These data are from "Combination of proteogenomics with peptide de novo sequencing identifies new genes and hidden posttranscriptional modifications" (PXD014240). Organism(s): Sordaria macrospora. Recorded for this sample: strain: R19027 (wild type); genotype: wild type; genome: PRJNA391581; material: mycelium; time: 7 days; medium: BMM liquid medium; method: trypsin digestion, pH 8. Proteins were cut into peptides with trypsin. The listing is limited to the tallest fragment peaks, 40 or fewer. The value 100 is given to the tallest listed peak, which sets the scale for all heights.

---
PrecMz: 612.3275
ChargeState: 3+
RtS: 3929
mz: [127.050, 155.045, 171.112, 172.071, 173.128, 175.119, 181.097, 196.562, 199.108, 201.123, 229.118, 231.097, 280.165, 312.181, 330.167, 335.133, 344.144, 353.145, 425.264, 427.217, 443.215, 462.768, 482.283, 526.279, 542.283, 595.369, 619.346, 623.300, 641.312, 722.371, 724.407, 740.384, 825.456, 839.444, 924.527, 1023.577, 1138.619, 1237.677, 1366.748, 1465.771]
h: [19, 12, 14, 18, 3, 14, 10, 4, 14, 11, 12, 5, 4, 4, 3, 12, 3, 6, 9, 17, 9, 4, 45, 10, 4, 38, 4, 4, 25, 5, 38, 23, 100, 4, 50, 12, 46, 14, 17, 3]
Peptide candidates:
1. GNPTVEVDVVTELGLHR (confident)
Mods: none | Elemental formula: C79H131N23O27 | Monoisotopic mass: 1833.9585 Da | Error: +1.2 ppm | Explained intensity: 86% | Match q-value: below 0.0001 | Species: Sordaria macrospora | Neutral mass: 1833.961 Da | Stretches of unproven order: G1-N2, P3-V5
Fragment ions:
- y7+, 825.456
- y8+, 924.527
- y10+, 1138.619
- y4+, 482.283
- y5+, 595.369
- y6+, 724.407
- int. PTVEVD, 641.312
- b2+, 172.071
- y12+, 1366.748
- int. PTVE, 427.217
- int. PT, 199.108
- int. LG, 171.112
- y11+, 1237.677
- y1+, 175.119
- int. VE, 229.118
- y9+, 1023.577
- b2-NH3+, 155.045
- int. TV, 201.123
- int. PT-H2O, 181.097
- int. VEVD, 443.215
- y3+, 425.264
- b4-NH3+, 353.145
- int. TE, 231.097
- y11++, 619.346
- y2+, 312.181
- y8++, 462.768
- int. EVD, 344.144
- int. TV-CO, 173.128
- int. TVE, 330.167